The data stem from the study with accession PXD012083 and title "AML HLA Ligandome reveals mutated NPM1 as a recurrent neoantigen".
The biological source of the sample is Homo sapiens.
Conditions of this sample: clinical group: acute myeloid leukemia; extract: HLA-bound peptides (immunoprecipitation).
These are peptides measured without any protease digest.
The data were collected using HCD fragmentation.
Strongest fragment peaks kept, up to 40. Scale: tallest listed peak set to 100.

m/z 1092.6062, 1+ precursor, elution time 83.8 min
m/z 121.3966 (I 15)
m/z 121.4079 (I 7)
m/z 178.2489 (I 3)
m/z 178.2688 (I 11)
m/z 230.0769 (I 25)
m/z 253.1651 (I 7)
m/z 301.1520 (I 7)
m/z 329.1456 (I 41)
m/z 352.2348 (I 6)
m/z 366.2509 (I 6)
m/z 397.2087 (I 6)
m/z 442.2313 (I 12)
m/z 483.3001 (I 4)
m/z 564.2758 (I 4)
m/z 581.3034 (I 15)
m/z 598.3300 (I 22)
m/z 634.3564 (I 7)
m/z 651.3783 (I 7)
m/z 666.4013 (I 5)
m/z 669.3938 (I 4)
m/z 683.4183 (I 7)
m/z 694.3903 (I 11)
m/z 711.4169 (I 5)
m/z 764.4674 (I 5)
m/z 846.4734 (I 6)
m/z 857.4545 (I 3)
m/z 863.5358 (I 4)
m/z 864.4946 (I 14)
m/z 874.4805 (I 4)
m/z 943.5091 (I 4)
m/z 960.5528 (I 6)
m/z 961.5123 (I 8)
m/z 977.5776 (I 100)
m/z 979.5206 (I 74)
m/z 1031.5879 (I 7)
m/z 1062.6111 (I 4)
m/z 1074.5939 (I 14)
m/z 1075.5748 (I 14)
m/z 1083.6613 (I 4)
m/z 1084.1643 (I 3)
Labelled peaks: y5+ (651.3783); y6+ +I (764.4674); y7+ +V (863.5358); y8+ +N (977.5776); b2+ +DN (230.0769); b3+ +V (329.1456); b4+ +I (442.2313); b5+ +R (598.3300); b6+ +I (711.4169); b7+ +Y (874.4805); b8+ +S (961.5123); y5-NH3+ (634.3564); y8-NH3+ (960.5528); b5-NH3+ (581.3034); b6-NH3+ (694.3903); b7-NH3+ (857.4545); b8-H2O+ (943.5091); a3+ (301.1520); a6+ (683.4183); precursor-H2O+ (1074.5939); precursor-NH3+ (1075.5748)
Match: DNVIRIYSL [near certain, 99%]
Mods: none; Elemental formula: C49H81N13O15; Bond coverage: 8 of 8; Source protein: Nuclear pore complex protein Nup88 (NUP88, Q99567); Organism: Homo sapiens; Residues the ladder does not order: none